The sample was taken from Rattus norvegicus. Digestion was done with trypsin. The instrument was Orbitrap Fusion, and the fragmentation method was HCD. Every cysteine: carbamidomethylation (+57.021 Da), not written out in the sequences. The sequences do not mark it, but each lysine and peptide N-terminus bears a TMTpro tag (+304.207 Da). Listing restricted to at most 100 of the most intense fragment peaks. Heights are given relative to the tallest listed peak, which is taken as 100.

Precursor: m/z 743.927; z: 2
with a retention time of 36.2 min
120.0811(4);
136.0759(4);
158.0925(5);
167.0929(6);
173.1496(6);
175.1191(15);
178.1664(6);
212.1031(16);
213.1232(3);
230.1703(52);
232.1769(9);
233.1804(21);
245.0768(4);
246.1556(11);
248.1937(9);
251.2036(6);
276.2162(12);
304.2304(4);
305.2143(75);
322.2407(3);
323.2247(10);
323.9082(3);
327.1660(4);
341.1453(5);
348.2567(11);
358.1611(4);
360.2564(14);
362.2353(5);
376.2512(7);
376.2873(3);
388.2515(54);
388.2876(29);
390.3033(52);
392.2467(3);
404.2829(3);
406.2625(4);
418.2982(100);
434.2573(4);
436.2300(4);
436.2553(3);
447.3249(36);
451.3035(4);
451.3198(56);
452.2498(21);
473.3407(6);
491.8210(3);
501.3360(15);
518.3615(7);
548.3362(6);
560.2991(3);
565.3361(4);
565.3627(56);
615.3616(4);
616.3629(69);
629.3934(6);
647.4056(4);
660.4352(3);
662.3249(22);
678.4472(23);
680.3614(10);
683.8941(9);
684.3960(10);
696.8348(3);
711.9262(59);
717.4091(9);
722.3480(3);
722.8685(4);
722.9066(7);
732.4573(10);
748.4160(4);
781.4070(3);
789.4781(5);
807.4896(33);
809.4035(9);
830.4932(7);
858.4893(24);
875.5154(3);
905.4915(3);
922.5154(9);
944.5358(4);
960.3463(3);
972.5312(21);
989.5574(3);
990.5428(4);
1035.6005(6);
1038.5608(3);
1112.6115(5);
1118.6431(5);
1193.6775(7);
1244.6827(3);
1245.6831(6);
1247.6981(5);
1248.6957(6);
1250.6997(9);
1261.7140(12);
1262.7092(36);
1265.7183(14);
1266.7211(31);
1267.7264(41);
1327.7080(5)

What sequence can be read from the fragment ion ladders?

The precursor m/z of 743.927 at charge 2+ translates to a neutral mass of 1485.839 Da.

y ions in order from the C-terminus, measured from water plus a proton (19.018):
y1 451.3198: +432.3020 = K(+304.21)
y2 565.3627: +114.0429 = N
y3 678.4472: +113.0845 = L/I
y4 807.4896: +129.0424 = E
y5 922.5154: +115.0258 = D
y6 1035.6005: +113.0851 = L/I
Intact peptide (MH+) less the final y ion: 451.25 = M(+15.99) with the terminal +304.21

Stepping through the b ions from the N-terminus, beginning from a proton (1.007):
b1 452.2498: +451.2425 = M(+15.99) with the terminal +304.21
b2 565.3361: +113.0863 = L/I
b3 680.3614: +115.0253 = D
b4 809.4035: +129.0421 = E
Step from the final b ion to the whole peptide (MH+ - H2O): 659.43 = an unresolved gap

We match the spectrum to M(ox)IDELNK, calculated mass 1485.836 Da. These steps cannot tell L from I.

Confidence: high, 99%
Ion assignments:
y1	451.3198
y2	565.3627
y3	678.4472
y4	807.4896
y5	922.5154
y6	1035.6005
b1	452.2498
b2	565.3361
b3	680.3614
b4	809.4035
y2-17	548.3362
y3-18	660.4352
y4-18	789.4781
y5-17	905.4915
b2-64	501.3360
b3-64	616.3629
b5-64	858.4893
b6-64	972.5312
a4	781.4070
parent-64(2+)	711.9262
intact tag	305.2143